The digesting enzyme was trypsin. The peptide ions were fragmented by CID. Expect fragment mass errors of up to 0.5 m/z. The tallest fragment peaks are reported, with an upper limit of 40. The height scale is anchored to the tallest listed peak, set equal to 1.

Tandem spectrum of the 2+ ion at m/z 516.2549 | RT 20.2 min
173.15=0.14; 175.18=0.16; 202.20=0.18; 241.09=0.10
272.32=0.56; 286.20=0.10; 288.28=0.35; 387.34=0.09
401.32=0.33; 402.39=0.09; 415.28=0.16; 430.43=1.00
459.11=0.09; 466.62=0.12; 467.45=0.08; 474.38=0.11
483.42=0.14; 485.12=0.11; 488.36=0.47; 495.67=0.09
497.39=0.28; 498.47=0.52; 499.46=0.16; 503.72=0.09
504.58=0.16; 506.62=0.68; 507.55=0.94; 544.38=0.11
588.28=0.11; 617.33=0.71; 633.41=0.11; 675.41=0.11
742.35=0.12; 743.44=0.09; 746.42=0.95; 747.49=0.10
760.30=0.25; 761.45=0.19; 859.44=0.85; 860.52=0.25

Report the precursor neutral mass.
The calculation (m/z − 1.00728) × 2 returns 1030.495 Da.

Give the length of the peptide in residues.
A total of 9 residues.

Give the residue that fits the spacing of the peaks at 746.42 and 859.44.
That is a gap of 113.02, so it matches leucine or isoleucine (L/I) (residue mass 113.08).

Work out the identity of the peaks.
175.18 [y1], 272.32 [y2], 401.32 [y3], 488.36 [y4], 617.33 [y5], 746.42 [y6], 859.44 [y7], 430.43 [y7++], 173.15 [b2], 286.20 [b3], 415.28 [b4], 544.38 [b5], 760.30 [b7], 742.35 [b7-H2O], 507.55 [precursor-H2O++], 402.39 [y3 M+1], 747.49 [y6 M+1], 860.52 [y7 M+1]

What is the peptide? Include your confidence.
- TALEESEPR, probability 0.99

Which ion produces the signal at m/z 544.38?
Peak at m/z 544.38, assigned b5: the first 5 residues (TALEE), charge 1+.

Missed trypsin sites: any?
There are none.